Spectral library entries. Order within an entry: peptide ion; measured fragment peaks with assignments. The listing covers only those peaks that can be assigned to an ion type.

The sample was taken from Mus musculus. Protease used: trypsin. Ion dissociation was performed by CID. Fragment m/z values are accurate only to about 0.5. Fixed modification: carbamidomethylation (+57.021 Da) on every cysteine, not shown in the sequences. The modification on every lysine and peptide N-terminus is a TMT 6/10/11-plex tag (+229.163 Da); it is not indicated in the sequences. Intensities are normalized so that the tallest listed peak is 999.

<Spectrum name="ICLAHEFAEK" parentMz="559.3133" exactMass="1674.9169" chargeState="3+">
<productMz>376.31 377.20 412.92 477.33 495.34 505.34 506.29 550.91 553.38 576.31 577.32 586.38 616.25 650.85 687.33 688.37 723.32 724.36 824.43 852.33 853.34</productMz>
<int>167 13 350 999 150 234 29 504 307 330 53 325 28 181 234 40 444 65 80 160 32</int>
<annotation>"y(1)" "y(1) iso1" "b(5)^2" "b(6)^2" "y(6)^2" "y(2)" "y(2) iso1" "b(7)^2" "parent-H2O^3" "y(3)" "y(3) iso1" "b(8)^2" "b(3)" "b(9)^2" "b(4)" "b(4) iso1" "y(4)" "y(4) iso1" "b(5)" "y(5)" "y(5) iso1"</annotation>
</Spectrum>
Certainty: 0.99

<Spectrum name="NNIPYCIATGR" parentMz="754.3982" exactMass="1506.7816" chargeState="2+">
<productMz>430.35 441.31 458.30 543.39 571.24 651.21 677.25 745.65 937.39 991.37 1050.51 1164.57 1175.45</productMz>
<int>43 72 327 337 642 51 49 821 999 92 121 168 66</int>
<annotation>"a(2)" "b(2)-NH3" "b(2)" "a(3)" "b(3)" "b(4)-NH3" "y(6)" "parent-H2O^2" "y(8)" "b(6)" "y(9)" "y(10)" "b(8)"</annotation>
</Spectrum>
Certainty: 0.99

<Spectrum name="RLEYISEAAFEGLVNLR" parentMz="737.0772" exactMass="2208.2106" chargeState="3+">
<productMz>501.25 560.87 596.49 614.37 632.03 671.13 672.22 705.13 730.90 770.04 773.19 798.48 800.25 801.23 904.57 947.32 948.35 961.81 1018.33 1019.42 1089.50</productMz>
<int>132 355 618 121 999 503 221 207 194 855 148 460 278 153 162 257 141 111 177 119 78</int>
<annotation>"y(4)" "b(7)^2" "b(8)^2" "y(5)" "b(9)^2" "y(6)" "y(6) iso1" "b(10)^2" "parent-H2O^3" "b(11)^2" "b(4)-H2O" "b(12)^2" "y(7)" "y(7) iso1" "b(14)^2 or b(5)" "y(8)" "y(8) iso1" "b(15)^2" "y(9)" "y(9) iso1" "y(10)"</annotation>
</Spectrum>
Certainty: 0.99

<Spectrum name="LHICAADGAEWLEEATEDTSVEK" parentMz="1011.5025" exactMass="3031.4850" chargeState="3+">
<productMz>376.38 505.40 604.25 634.43 691.37 727.47 733.75 792.39 848.34 907.43 912.93 948.59 989.97 993.49 1036.52 1054.58 1063.56 1121.28 1137.48 1171.54 1208.71 1215.21 1255.65 1264.58 1320.21 1329.20</productMz>
<int>377 488 270 258 527 355 145 285 214 479 732 987 320 197 337 242 584 562 276 480 140 468 710 999 185 919</int>
<annotation>"y(1)" "y(2)" "y(3)" "b(10)^2" "y(4)" "b(11)^2" "y(11)^2" "y(5)" "b(13)^2" "y(6)" "b(14)^2" "b(15)^2" "b(16)-H2O^2" "b(7)-NH3" "y(7)" "b(17)-H2O^2" "b(17)^2" "b(18)^2" "y(8)" "b(19)^2" "y(9)" "b(20)^2" "b(21)-H2O^2" "b(21)^2" "b(22)-H2O^2" "b(22)^2"</annotation>
</Spectrum>
Certainty: 0.99

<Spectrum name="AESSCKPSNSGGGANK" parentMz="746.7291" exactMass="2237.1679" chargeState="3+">
<productMz>273.07 376.22 430.11 490.19 517.18 561.40 618.27 653.29 675.29 710.49 732.16 738.15 753.96 782.48 810.98 818.07 819.25 820.29 875.42 905.15 931.90 969.34 1117.29 1121.44</productMz>
<int>53 84 281 129 84 999 72 118 83 578 387 203 143 180 114 174 226 67 178 610 154 257 261 60</int>
<annotation>"a(1)" "y(1)" "b(2)" "y(2)" "b(3)" "y(3) or b(6)^2" "y(4)" "b(8)^2" "y(5)" "b(9)^2" "y(6)" "y(11)^2" "b(10)^2" "b(11)^2" "b(12)^2" "y(12)^2" "y(7)" "y(7) iso1" "b(14)^2" "y(14)^2" "b(15)^2" "y(15)^2" "y(10)" "b(6)"</annotation>
</Spectrum>
Certainty: 0.99

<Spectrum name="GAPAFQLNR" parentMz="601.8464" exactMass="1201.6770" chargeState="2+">
<productMz>175.19 259.31 287.30 358.27 385.24 526.34 530.38 593.18 645.36 673.36 677.28 748.44 801.38 802.28 828.36 845.41 914.46 915.46 916.58 1028.52 1029.58</productMz>
<int>45 43 219 516 61 366 38 999 51 224 55 38 451 77 53 933 210 37 122 285 72</int>
<annotation>"y(1)" "a(1)" "b(1)" "b(2)" "y(3)-NH3" "b(4)" "y(4)" "parent-H2O^2" "a(5)" "b(5)" "y(5)" "y(6)" "b(6)" "b(6) iso1" "y(7)-NH3" "y(7)" "b(7)" "b(7) iso1" "y(8)" "b(8)" "b(8) iso1"</annotation>
</Spectrum>
Certainty: 0.99